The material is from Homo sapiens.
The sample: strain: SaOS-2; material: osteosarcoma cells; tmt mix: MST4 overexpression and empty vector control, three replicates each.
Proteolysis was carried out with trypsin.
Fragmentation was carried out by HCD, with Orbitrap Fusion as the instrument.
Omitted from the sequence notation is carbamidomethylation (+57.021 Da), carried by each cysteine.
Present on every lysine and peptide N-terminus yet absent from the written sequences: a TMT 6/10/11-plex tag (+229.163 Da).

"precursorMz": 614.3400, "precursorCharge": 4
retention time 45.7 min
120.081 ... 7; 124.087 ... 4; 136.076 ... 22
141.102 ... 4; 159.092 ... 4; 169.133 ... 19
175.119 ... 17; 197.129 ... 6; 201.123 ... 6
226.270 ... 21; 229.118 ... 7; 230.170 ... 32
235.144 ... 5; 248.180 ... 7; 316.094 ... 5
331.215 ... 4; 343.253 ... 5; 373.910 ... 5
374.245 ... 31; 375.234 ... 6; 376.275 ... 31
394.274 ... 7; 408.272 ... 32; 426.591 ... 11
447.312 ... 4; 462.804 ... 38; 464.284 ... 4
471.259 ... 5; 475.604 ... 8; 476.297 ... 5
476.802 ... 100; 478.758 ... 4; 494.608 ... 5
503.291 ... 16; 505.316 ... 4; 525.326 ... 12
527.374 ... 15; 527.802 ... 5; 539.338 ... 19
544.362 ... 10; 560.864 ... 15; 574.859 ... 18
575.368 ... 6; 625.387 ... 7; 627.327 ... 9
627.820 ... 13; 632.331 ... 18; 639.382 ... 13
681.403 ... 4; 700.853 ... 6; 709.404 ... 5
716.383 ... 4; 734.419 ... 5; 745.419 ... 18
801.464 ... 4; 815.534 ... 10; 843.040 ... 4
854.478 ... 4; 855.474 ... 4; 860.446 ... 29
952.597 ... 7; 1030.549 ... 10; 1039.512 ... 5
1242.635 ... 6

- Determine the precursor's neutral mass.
  By the relation M = (m/z − 1.00728) × 4, M is 2453.331 Da.

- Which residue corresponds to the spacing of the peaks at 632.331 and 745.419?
  The gap is 113.088, which matches leucine or isoleucine (L/I), residue mass 113.084.

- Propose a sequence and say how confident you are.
  KVEHPVEM[Oxidation]GLDLEQSLR (99%)

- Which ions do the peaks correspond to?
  [(169.133, "PV-CO internal"), (175.119, "y1"), (197.129, "PV internal"), (201.123, "SL internal"), (229.118, "VE internal"), (230.170, "whole tag"), (375.234, "y3"), (408.272, "b3^2+"), (426.591, "b7^3+"), (475.604, "b8^3+"), (476.802, "b4^2+"), (478.758, "y8-NH3^2+"), (494.608, "b9^3+"), (503.291, "y4"), (525.326, "b5^2+"), (574.859, "b6^2+"), (632.331, "y5"), (639.382, "b7^2+"), (745.419, "y6"), (815.534, "b3"), (855.474, "b11^2+"), (860.446, "y7"), (952.597, "b4"), (1030.549, "y9"), (1242.635, "y11-CH4SO")]

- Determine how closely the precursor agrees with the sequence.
  Calc. m/z 614.3411, error -1.8 ppm.